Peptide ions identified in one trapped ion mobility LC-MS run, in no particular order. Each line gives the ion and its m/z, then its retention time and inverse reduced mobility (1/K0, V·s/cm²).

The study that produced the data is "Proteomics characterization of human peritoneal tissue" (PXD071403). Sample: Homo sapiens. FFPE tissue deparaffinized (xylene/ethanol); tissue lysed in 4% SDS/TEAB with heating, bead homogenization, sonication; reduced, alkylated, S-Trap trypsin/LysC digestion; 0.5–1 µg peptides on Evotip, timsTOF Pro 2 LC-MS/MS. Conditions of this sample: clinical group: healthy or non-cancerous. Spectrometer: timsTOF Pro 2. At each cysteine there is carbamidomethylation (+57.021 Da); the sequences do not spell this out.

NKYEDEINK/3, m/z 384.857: 10.2 min, 1/K0 0.661